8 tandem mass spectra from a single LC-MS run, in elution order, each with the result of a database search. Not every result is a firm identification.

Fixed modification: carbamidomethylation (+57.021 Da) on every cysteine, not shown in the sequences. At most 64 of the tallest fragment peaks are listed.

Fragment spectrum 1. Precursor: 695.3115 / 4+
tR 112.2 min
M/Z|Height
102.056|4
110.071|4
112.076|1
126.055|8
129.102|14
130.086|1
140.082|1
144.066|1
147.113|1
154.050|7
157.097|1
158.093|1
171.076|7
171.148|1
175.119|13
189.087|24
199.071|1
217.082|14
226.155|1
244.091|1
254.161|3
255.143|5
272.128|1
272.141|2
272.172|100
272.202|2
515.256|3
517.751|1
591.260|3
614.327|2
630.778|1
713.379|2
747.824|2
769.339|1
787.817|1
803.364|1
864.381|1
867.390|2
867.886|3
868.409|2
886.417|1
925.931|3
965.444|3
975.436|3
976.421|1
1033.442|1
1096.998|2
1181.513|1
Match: SESGTDLREHS[+79.9663]PSESEKEVVGADPR
Assignment confidence: 0.80
Other contenders: anything else - 0.20
Peak assignments: 272.17 -> y2 | 189.09 -> a2 | 217.08 -> b2 | 129.10 -> internal VG-CO | 175.12 -> y1 | 255.14 -> y2-NH3 | 110.07 -> immonium H | 102.06 -> immonium E | 515.26 -> y5 | 591.26 -> b11-H3PO4++ | 975.44 -> b9 | 254.16 -> y2-H2O | 614.33 -> y6 | 747.82 -> b14-H3PO4++ | 199.07 -> b2-H2O | 244.09 -> internal GAD | 1181.51 -> b11-H3PO4 | 158.09 -> y1-NH3 | 157.10 -> internal VG | 787.82 -> b14-H2O++

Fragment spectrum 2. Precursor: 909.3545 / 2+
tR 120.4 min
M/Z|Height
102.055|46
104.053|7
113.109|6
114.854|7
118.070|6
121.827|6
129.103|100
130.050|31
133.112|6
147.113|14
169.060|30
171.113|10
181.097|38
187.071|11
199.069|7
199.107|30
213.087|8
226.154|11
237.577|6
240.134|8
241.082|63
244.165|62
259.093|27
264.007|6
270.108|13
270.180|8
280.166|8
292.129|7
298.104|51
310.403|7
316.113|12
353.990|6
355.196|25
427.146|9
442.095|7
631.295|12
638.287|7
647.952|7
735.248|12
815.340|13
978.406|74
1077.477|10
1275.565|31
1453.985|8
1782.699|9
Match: EGEEPTVYS[+79.9663]DEEEPK
Assignment confidence: 0.99
Modified residues: phosphorylation on S9; Theoretical neutral mass: 1816.6928 Da; Bond coverage: 5 of 14; Protein's organism: Homo sapiens
Peak assignments: 129.10 -> y1-H2O | 978.41 -> y8-H3PO4 | 241.08 -> internal EE-H2O | 244.17 -> y2 | 298.10 -> b3-H2O | 102.06 -> a1 | 181.10 -> internal PT-H2O | 1275.57 -> y11-H3PO4 | 199.11 -> internal PT | 169.06 -> b2-H2O | 259.09 -> internal EE | 355.20 -> y3-H2O | 147.11 -> y1 | 815.34 -> y7-H3PO4 | 631.30 -> y5 | 316.11 -> b3 | 187.07 -> b2 | 226.15 -> y2-H2O | 1077.48 -> y9-H3PO4 | 171.11 -> internal PT-CO | 427.15 -> b4-H2O | 638.29 -> y11-H3PO4++

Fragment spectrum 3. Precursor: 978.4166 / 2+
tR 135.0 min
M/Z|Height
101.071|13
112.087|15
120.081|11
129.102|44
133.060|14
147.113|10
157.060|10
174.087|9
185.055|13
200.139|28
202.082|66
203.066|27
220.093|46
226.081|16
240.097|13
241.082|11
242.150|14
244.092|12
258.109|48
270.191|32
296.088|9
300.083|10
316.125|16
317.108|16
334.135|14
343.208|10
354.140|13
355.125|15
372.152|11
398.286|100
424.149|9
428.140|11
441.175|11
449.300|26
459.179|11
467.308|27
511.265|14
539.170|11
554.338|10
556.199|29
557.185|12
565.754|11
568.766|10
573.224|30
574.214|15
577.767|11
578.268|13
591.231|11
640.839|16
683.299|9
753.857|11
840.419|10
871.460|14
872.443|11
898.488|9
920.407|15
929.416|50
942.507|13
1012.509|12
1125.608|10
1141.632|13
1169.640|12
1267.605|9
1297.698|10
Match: RLKS[+79.9663]STS[+79.9663]FANIQENSN
Assignment confidence: 0.40
Other contenders: RLKSS[+79.9663]TS[+79.9663]FANIQENSN - 0.20; RLKS[+79.9663]ST[+79.9663]SFANIQENSN - 0.15; RLKSST[+79.9663]S[+79.9663]FANIQENSN - 0.10
Protein's organism: Homo sapiens
Peak assignments for the first candidate: 398.29 -> b3 | 202.08 -> y2-H2O | 258.11 -> internal QE | 220.09 -> y2 | 270.19 -> b2 | 573.22 -> y5-H2O | 203.07 -> y2-NH3 | 467.31 -> b4-H3PO4 | 317.11 -> y3-NH3 | 316.13 -> y3-H2O | 226.08 -> internal EN-H2O | 112.09 -> immonium R-NH3 | 574.21 -> y5-NH3 | 133.06 -> y1 | 334.14 -> y3 | 242.15 -> internal IQ | 240.10 -> internal QE-H2O | 578.27 -> b10-H3PO4++ 13C | 354.14 -> internal QEN-H2O | 101.07 -> immonium Q | 244.09 -> internal EN | 372.15 -> internal QEN | 591.23 -> y5 | 120.08 -> immonium F | 577.77 -> b10-H3PO4++ | 459.18 -> internal QENS | 554.34 -> b5-H3PO4 | 1267.61 -> b11-H3PO4 | 683.30 -> b11++

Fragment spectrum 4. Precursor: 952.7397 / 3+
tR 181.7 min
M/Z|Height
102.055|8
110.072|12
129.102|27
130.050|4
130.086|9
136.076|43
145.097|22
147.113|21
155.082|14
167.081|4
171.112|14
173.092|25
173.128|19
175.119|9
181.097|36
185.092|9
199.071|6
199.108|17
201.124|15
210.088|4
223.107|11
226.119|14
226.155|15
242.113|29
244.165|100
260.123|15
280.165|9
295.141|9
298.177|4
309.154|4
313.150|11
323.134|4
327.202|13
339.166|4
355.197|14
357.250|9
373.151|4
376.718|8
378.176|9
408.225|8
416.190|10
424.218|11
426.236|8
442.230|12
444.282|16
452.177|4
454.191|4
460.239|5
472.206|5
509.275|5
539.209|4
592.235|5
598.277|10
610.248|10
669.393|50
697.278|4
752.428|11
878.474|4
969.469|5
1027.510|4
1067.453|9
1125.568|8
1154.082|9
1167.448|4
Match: TASISSS[+79.9663]PSEGTPTVGSYGCT[+79.9663]PQSLPK
Assignment confidence: 0.45
Other contenders: TASISSSPSEGT[+79.9663]PTVGSYGCT[+79.9663]PQSLPK - 0.15; TASISSSPSEGTPTVGS[+79.9663]YGCT[+79.9663]PQSLPK - 0.10; TASISSSPS[+79.9663]EGTPTVGSYGCT[+79.9663]PQSLPK - 0.05; anything else - 0.25
Peak assignments for the first candidate: 244.17 -> y2 | 669.39 -> y6 | 136.08 -> immonium Y | 181.10 -> internal TP-H2O | 242.11 -> b3-H2O | 129.10 -> y1-H2O | 173.09 -> b2 | 145.10 -> a2 | 147.11 -> y1 | 173.13 -> internal SI-CO | 199.11 -> internal TP | 444.28 -> y4 | 201.12 -> internal SI | 226.16 -> y2-H2O | 260.12 -> b3 | 155.08 -> b2-H2O | 226.12 -> internal PQ | 355.20 -> b4-H2O | 171.11 -> internal TP-CO | 442.23 -> b5-H2O | 313.15 -> internal PQS | 752.43 -> y7-H3PO4 | 357.25 -> y3 | 185.09 -> internal PS | 1067.45 -> y9 | 295.14 -> internal PQS-H2O | 280.17 -> internal PTV-H2O | 130.09 -> y1-NH3 | 376.72 -> y7-H3PO4++ | 426.24 -> internal PQSL | 102.06 -> immonium E | 460.24 -> b5 | 472.21 -> internal PSEGT | 167.08 -> internal PS-H2O | 298.18 -> internal PTV | 1167.45 -> b12-H2O

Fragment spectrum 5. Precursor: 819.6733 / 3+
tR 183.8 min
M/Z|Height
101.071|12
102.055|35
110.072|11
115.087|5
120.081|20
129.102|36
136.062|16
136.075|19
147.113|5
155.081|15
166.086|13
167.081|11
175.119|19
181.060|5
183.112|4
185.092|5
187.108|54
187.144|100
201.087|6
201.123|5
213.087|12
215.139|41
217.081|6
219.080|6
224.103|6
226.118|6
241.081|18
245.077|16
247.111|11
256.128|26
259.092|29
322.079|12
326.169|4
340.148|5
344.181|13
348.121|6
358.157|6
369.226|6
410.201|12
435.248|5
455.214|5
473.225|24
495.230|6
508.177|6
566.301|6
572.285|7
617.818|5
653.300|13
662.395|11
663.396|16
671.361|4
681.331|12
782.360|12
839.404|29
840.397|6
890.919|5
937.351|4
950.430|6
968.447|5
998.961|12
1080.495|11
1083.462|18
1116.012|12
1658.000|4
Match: TLEEVVM[+15.9949]AEEEDEGTDRPGS[+79.9663]PA
Assignment confidence: 0.99
Modified residues: oxidation on M7 and phosphorylation on S20; Theoretical neutral mass: 2455.9938 Da; Bond coverage: 6 of 21; Protein's organism: Homo sapiens
Peak assignments: 187.14 -> a2 | 187.11 -> y2 | 215.14 -> b2 | 102.06 -> immonium E | 259.09 -> internal EE | 839.40 -> y9-H3PO4 | 256.13 -> y3-H3PO4 | 473.23 -> b4 | 241.08 -> internal EE-H2O | 1083.46 -> y11-H3PO4 | 245.08 -> internal ED | 155.08 -> internal PG | 344.18 -> b3 | 322.08 -> internal PGS[+79.9663] | 681.33 -> y7-H3PO4 | 410.20 -> y5-H3PO4 | 247.11 -> internal VM[+15.9949] | 219.08 -> internal M[+15.9949]A | 566.30 -> y6-H3PO4 | 508.18 -> y5 | 201.09 -> internal AE | 348.12 -> internal M[+15.9949]AE | 217.08 -> internal TD | 968.45 -> y10-H3PO4 | 455.21 -> b4-H2O | 671.36 -> b6 | 326.17 -> b3-H2O

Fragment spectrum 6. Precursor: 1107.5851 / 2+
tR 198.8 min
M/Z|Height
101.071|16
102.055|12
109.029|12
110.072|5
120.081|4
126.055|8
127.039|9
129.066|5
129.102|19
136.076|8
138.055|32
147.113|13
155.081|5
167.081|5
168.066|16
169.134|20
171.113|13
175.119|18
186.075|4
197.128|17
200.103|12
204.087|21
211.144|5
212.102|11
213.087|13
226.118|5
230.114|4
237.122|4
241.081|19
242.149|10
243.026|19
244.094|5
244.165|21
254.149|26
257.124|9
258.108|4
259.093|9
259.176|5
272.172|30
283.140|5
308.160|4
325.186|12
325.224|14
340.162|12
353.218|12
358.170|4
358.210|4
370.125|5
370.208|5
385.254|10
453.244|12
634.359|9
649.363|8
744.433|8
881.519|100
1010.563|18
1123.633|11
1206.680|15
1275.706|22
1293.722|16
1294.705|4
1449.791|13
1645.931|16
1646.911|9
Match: LGAQTPVGVST[+79.9663]LEPGQTLLPR
Assignment confidence: 0.80
Other contenders: LGAQTPVGVS[+79.9663]TLEPGQTLLPR - 0.15
Protein's organism: Homo sapiens
Peak assignments for the first candidate: 881.52 -> y8 | 272.17 -> y2 | 254.15 -> internal PVG | 1010.56 -> y9 | 175.12 -> y1 | 1645.93 -> y16-H3PO4 | 1293.72 -> y12-H3PO4 | 101.07 -> immonium Q | 1206.68 -> y11-H3PO4 | 171.11 -> b2 | 102.06 -> immonium E | 353.22 -> internal PVGV | 453.24 -> b5-H2O | 385.25 -> y3 | 242.15 -> b3 | 257.12 -> internal GAQ | 649.36 -> b7-H2O | 283.14 -> internal PGQ | 370.21 -> b4 | 358.17 -> internal GAQT

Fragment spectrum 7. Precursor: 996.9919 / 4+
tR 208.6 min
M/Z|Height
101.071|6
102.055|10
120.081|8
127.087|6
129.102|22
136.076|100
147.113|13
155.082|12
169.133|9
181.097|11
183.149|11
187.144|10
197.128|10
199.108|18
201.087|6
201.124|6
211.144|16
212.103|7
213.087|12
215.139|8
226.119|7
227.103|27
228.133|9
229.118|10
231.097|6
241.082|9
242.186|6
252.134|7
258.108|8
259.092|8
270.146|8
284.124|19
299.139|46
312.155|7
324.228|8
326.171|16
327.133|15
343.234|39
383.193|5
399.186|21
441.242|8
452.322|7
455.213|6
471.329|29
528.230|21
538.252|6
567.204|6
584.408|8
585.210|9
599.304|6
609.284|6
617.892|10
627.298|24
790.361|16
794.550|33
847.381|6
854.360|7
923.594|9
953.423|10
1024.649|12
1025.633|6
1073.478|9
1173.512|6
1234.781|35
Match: YYPTAEEVYGPEVET[+79.9663]IVQEEDTQPLTEPIIKPVK
Assignment confidence: 0.50
Other contenders: YYPTAEEVYGPEVETIVQEEDT[+79.9663]QPLTEPIIKPVK - 0.20; YYPTAEEVY[+79.9663]GPEVETIVQEEDTQPLTEPIIKPVK - 0.15
Protein's organism: Homo sapiens
Peak assignments for the first candidate: 136.08 -> immonium Y | 299.14 -> a2 | 343.23 -> y3 | 1234.78 -> y11 | 794.55 -> y7 | 471.33 -> y4 | 227.10 -> internal PE | 627.30 -> internal PTAEEV | 129.10 -> y1-H2O | 399.19 -> internal PTAE | 528.23 -> internal PTAEE | 284.12 -> internal GPE | 199.11 -> internal PT | 326.17 -> internal PEV | 211.14 -> internal PL | 327.13 -> b2 | 147.11 -> y1 | 155.08 -> internal GP | 1024.65 -> y9 | 213.09 -> internal TE-H2O | 183.15 -> internal PL-CO | 181.10 -> internal PT-H2O | 102.06 -> immonium E | 953.42 -> b8 | 187.14 -> internal LT-CO | 617.89 -> y11++ | 197.13 -> internal PV | 229.12 -> internal EV | 923.59 -> y8 | 228.13 -> internal VQ | 241.08 -> internal EE-H2O | 169.13 -> internal PV-CO | 584.41 -> y5 | 270.15 -> internal PTA | 215.14 -> internal LT | 324.23 -> internal PII | 259.09 -> internal EE | 258.11 -> internal QE | 854.36 -> b7 | 252.13 -> internal PTA-H2O | 452.32 -> internal PIIK | 226.12 -> internal QP | 242.19 -> internal IK | 201.09 -> internal AE | 101.07 -> immonium Q | 201.12 -> internal EV-CO | 1173.51 -> b10 | 455.21 -> internal PEVE | 127.09 -> internal GP-CO | 231.10 -> internal TE | 383.19 -> internal GPEV

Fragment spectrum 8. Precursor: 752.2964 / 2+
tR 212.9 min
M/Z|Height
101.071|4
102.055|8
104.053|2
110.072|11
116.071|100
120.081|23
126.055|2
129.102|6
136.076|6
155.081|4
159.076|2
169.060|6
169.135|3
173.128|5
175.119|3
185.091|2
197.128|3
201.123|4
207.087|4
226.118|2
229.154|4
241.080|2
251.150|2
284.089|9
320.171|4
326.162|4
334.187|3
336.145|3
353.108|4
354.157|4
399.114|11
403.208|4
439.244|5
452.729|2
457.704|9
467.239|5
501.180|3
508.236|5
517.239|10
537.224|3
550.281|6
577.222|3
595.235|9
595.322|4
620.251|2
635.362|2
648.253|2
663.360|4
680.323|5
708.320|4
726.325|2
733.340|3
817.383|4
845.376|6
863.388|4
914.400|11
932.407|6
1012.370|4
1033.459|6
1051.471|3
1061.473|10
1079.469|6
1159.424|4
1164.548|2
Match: EGDDLT[+79.9663]LHS[+79.9663]FLP
Assignment confidence: 0.90
Modified residues: phosphorylation on T6 and phosphorylation on S9; Theoretical neutral mass: 1502.5732 Da; Bond coverage: 2 of 11; Protein's organism: Homo sapiens
Peak assignments: 116.07 -> y1 | 120.08 -> immonium F | 110.07 -> immonium H | 399.11 -> b4-H2O | 284.09 -> b3-H2O | 102.06 -> a1 | 169.06 -> b2-H2O | 229.15 -> y2 | 863.39 -> b8-H3PO4 | 159.08 -> a2 | 726.33 -> b7-H3PO4 | 251.15 -> internal LH

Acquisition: The sample originates from Homo sapiens. Conditions of this sample: health: multiple myeloma; strain: MM.1S; extract: phosphopeptide enrichment (Fe3+-IMAC). The digesting enzyme was trypsin. Peptides were fragmented with HCD and the spectra were recorded on Q Exactive Plus.